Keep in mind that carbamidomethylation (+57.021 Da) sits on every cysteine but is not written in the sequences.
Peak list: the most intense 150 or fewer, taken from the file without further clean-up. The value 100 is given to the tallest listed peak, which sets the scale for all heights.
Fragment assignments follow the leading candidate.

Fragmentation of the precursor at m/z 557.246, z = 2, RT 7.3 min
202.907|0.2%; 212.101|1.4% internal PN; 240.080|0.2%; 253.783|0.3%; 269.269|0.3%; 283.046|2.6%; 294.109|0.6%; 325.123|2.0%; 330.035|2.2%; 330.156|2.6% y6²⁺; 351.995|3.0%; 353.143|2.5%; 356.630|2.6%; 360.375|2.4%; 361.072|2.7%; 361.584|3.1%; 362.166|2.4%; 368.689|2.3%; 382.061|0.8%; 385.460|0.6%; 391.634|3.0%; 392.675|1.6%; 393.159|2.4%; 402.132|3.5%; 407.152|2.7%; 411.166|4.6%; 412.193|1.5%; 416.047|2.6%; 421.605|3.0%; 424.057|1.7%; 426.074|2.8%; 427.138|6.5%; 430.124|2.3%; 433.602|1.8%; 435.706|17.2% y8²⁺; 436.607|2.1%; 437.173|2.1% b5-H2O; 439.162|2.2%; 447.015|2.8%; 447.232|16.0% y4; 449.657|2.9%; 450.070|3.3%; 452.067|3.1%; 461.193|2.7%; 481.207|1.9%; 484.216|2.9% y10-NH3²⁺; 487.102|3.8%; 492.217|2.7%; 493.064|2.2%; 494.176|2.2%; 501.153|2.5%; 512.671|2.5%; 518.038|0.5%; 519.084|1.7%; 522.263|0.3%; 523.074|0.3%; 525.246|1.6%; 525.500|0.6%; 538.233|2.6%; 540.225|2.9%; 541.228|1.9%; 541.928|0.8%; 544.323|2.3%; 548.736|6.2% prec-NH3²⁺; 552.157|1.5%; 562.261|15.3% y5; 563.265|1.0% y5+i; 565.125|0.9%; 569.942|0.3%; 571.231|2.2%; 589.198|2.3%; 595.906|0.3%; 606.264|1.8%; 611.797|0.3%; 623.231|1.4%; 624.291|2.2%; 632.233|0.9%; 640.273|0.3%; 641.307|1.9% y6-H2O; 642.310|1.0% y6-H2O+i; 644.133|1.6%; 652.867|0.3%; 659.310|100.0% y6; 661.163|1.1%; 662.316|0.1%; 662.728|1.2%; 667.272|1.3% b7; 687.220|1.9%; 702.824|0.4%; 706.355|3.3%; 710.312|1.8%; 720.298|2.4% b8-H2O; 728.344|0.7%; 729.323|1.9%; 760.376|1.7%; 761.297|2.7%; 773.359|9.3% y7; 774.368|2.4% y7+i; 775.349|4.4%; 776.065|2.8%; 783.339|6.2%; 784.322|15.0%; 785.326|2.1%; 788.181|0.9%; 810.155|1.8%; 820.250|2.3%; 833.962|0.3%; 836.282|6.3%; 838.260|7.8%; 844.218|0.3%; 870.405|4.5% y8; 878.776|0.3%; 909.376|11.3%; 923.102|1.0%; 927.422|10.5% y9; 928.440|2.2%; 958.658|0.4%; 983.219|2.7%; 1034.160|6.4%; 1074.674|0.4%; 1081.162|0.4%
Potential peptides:
#1 EGGPNPDANSR (firm)
Modifications: none
Elemental formula: C43H68N16O19
Share of listed intensity explained: 46%
Bond coverage: 6 of 10
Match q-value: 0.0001
Protein match: Probable transcriptional regulatory protein Fjoh_2560 (Fjoh_2560, A5FGS7)
Measured neutral mass: 1112.477 Da
Stretches of unproven order: E1-G2, A8-R11

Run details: The sample was obtained from Flavobacterium johnsoniae. The protease used was trypsin. The experiment used timsTOF Pro as its mass spectrometer.